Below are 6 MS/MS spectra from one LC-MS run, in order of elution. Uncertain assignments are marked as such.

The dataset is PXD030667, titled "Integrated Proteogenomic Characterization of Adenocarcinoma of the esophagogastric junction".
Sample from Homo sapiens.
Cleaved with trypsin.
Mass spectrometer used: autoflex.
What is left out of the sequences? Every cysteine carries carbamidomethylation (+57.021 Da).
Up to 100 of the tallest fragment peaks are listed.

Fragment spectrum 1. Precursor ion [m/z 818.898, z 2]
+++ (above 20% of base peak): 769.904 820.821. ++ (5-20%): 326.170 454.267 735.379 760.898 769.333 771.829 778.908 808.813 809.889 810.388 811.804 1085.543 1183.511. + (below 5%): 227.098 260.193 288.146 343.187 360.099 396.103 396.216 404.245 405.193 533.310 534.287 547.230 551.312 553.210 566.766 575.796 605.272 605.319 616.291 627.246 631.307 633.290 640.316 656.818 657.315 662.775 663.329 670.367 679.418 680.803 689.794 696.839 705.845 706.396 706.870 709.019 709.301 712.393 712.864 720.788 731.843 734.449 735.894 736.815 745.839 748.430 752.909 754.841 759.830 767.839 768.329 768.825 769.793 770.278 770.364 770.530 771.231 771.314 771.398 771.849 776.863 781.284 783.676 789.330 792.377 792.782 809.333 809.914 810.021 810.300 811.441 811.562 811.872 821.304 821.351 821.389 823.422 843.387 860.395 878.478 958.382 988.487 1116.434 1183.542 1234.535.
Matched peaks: y2 +LK at 260.193 | y4 +GS at 404.245 | y8 at 958.382 | y10 +PK at 1183.511 | y12(2+) +VK at 705.845 | y13(2+) +E at 770.364 | b3 +PEV at 326.170 | b4 +K at 454.267 | b5 +P at 551.312 | b6 +K at 679.418 | b13(2+) at 745.839 | y8-H3PO4 at 860.395 | y9-H3PO4 at 988.487 | y10-H3PO4 at 1085.543 | y12-H2O(2+) at 696.839 | b5-H2O at 533.310 | b5-NH3 at 534.287 | b7-H3PO4 at 748.430 | b12-H3PO4(2+) at 640.316 | parent-H3PO4(2+) at 769.904 | parent-H2O(2+) at 809.889 | parent-NH3(2+) at 810.388
Assignment: PEVKPKS[Phospho]EEEGSLK
Reliability: fairly confident, 95%
Could also be: -
Mods: phosphorylation on S7 | Molecular formula: C67H114N17O28P | Cleavages seen: 9 of 13 | Cleavage: one end was not made by the enzyme | Order not shown by the fragments: S7-E10, G11-S12

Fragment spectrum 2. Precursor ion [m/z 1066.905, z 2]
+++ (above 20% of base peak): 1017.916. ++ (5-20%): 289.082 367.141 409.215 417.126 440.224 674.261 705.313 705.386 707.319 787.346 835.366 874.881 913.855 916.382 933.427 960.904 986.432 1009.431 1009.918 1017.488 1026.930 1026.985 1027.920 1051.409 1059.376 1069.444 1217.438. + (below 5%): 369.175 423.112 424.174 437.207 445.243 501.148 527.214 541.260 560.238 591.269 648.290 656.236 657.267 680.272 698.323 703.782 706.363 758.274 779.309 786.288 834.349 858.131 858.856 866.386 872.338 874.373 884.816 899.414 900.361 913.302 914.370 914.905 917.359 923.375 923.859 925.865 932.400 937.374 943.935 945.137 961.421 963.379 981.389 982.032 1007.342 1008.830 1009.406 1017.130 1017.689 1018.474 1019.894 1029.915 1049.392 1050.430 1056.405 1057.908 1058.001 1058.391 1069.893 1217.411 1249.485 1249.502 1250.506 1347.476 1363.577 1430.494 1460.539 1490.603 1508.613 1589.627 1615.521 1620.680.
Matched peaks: y5 at 591.269 | y6 +G at 648.290 | y7 +G at 705.313 | y8 +E at 834.349 | y10 +SE at 1050.430 | y11 +S[Phospho] at 1217.438 | y15(2+) at 858.856 | y16(2+) +E at 923.375 | y18(2+) +GD at 1009.406 | b4 at 417.126 | b6 +KE at 674.261 | b7 +L at 787.346 | b8 +E at 916.382 | y11-H3PO4(2+) at 560.238 | y14-H3PO4 at 1490.603 | y14-NH3(2+) at 786.288 | y16-H3PO4(2+) at 874.373 | y16-H2O(2+) at 914.370 | b5-H2O at 527.214 | parent-H3PO4(2+) at 1017.916 | parent-H2O(2+) at 1057.908 | parent-NH3(2+) at 1058.391
Assignment: DGDEKELES[Phospho]SEEGGSAEER
Reliability: fairly confident, 90%
Could also be: DGDEKELESS[Phospho]EEGGSAEER [doubtful, 5%]
The site of the modification is ambiguous.
Mods: phosphorylation on S9 | Molecular formula: C79H126N23O44P | Cleavages seen: 11 of 18 | Cleavage: one end was not made by the enzyme | Order not shown by the fragments: G2-D3, K5-E6, S10-E11, S15-R19

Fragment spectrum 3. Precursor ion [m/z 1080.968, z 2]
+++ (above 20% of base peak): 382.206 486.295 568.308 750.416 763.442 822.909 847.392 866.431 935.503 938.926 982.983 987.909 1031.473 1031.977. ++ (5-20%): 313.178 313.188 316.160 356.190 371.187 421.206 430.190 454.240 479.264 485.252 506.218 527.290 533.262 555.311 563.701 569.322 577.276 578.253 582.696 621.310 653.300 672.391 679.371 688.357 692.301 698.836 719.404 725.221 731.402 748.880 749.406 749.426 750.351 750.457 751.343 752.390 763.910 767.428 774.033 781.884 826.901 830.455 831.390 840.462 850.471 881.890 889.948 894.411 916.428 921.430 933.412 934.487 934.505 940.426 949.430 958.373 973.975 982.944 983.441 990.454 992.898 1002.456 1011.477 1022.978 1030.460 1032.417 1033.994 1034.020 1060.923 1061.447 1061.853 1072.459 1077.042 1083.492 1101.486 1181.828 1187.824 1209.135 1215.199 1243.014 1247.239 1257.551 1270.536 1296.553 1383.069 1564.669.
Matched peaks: y4 at 486.295 | y5 +S[Phospho] at 653.300 | y6 +P at 750.351 | y7 +P at 847.392 | y9 +PS at 1031.473 | y17(2+) at 987.909 | b4 at 371.187 | y5-H3PO4 at 555.311 | y7-H3PO4 at 749.426 | y8-H2O at 916.428 | y14-H3PO4 at 1564.669 | y17-H3PO4(2+) at 938.926 | b6-H3PO4 at 568.308 | b8-H3PO4 at 752.390 | b12-H2O at 1296.553 | b17-H3PO4(2+) at 894.411 | parent-H3PO4(2+) at 1031.977 | parent-NH3(2+) at 1072.459 | internal PSK at 313.188
Assignment: VSPSKS[Phospho]PSLS[Phospho]PSPPS[Phospho]PLEK
Reliability: doubtful, 35%
Could also be: VSPSKS[Phospho]PSLS[Phospho]PS[Phospho]PPSPLEK [doubtful, 30%]; VSPSKSPS[Phospho]LS[Phospho]PSPPS[Phospho]PLEK [doubtful, 15%]; VSPSKSPS[Phospho]LS[Phospho]PS[Phospho]PPSPLEK [doubtful, 10%]
The site of the modification is ambiguous.

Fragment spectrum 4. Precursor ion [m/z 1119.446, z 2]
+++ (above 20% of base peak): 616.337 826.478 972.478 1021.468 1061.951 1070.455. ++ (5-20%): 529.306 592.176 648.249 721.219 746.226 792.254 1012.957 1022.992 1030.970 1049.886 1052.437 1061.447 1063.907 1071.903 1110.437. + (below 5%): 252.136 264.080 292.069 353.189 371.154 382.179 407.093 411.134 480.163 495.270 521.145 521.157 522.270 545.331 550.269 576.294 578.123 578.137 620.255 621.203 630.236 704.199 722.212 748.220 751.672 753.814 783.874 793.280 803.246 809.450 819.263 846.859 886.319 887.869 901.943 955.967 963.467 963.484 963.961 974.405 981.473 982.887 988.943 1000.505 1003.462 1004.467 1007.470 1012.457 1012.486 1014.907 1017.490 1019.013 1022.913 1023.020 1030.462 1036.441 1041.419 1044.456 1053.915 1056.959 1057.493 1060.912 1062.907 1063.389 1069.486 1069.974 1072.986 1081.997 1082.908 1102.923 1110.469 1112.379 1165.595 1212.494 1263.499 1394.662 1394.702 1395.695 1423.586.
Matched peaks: y5 at 529.306 | y6 +S at 616.337 | y8 +PI at 826.478 | y14 at 1394.702 | b3 +S[Phospho]RS at 411.134 | b4 +S[Phospho] at 578.137 | y8-NH3 at 809.450 | b4-H3PO4 at 480.163 | b6-H3PO4 at 746.226 | b7-H3PO4 at 803.246 | parent-H3PO4(2+) at 1070.455 | parent-H2O(2+) at 1110.437 | y14 M+1 at 1395.695
Assignment: S[Phospho]RSS[Phospho]S[Phospho]VGSSSSYPISPAVSR
Reliability: tentative, 60%
Could also be: S[Phospho]RS[Phospho]SS[Phospho]VGSSSSYPISPAVSR [doubtful, 15%]; SRS[Phospho]S[Phospho]S[Phospho]VGSSSSYPISPAVSR [doubtful, 5%]
The site of the modification is ambiguous.

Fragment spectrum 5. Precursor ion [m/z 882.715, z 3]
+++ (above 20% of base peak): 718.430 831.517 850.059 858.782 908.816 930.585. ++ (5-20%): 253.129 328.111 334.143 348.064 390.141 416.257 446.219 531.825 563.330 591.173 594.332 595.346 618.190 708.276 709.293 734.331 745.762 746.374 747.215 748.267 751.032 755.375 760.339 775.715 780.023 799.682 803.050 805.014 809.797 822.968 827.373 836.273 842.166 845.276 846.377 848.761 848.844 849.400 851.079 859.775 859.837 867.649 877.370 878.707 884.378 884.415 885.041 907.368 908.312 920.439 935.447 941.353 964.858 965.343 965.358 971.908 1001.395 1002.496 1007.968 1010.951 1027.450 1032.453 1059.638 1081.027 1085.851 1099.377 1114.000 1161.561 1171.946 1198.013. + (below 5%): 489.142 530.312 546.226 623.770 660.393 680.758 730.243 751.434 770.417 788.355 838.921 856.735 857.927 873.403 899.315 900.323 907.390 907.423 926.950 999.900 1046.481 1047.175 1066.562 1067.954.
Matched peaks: y2 +PH at 253.129 | y6 at 718.430 | y7 +L at 831.517 | y7(2+) at 416.257 | y8 +V at 930.585 | y9 +E at 1059.638 | y9(2+) at 530.312 | y14(2+) at 838.921 | y15(2+) +Y at 920.439 | b8 at 1099.377 | b13(2+) at 858.782 | b14(2+) +V at 908.312 | b15(2+) +L at 964.858 | b5-H3PO4 at 546.226 | b6-H3PO4 at 709.293 | b8-H3PO4 at 1001.395 | b11-H3PO4(2+) at 680.758 | b13-H3PO4(2+) at 809.797 | b14-H2O(2+) at 899.315 | parent-H3PO4(3+) at 850.059 | internal EDED at 489.142 | b15(2+) M+1 at 965.358
Assignment: KS[Phospho]TCSYYEDEDEEVLPVLRPH
Reliability: tentative, 40%
Could also be: KSTCS[Phospho]YYEDEDEEVLPVLRPH [tentative, 40%]; KST[Phospho]CSYYEDEDEEVLPVLRPH [doubtful, 15%]
The site of the modification is ambiguous.

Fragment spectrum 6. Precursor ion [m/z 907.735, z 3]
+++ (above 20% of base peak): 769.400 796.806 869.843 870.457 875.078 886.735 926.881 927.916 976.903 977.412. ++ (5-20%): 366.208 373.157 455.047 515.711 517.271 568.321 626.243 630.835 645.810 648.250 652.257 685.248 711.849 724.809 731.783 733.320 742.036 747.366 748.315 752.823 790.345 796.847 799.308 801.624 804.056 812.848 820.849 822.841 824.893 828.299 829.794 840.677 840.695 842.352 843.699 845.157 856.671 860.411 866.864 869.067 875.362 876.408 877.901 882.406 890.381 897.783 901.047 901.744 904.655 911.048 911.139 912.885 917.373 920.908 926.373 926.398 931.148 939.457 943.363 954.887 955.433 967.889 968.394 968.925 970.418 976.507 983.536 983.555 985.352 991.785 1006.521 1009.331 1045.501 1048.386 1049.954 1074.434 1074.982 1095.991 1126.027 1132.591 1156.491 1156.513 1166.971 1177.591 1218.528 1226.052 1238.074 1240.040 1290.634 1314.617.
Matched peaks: y7 at 769.400 | y8 +T at 870.457 | y9 +L at 983.536 | y12(2+) +YEF at 711.849 | y19(2+) at 1126.027 | y21(2+) +GS[Phospho] at 1238.074 | b12(2+) at 731.783 | b14(2+) +EF at 869.843 | b15(2+) +L at 926.398 | b16(2+) +T at 976.903 | b18(2+) +PV at 1074.982 | b4-H3PO4 at 373.157 | b8-H2O at 926.373 | b14-H3PO4(2+) at 820.849 | b15-H2O(2+) at 917.373 | b16-H3PO4(2+) at 927.916 | b16-H2O(2+) at 967.889 | b16-NH3(2+) at 968.394 | parent-H3PO4(3+) at 875.078 | parent-H2O(3+) at 901.744 | internal PEEYE at 648.250 | b16(2+) M+1 at 977.412
Assignment: M[Oxidation]VGS[Phospho]YGPRPEEYEFLTPVEEAPK
Reliability: tentative, 60%
Could also be: -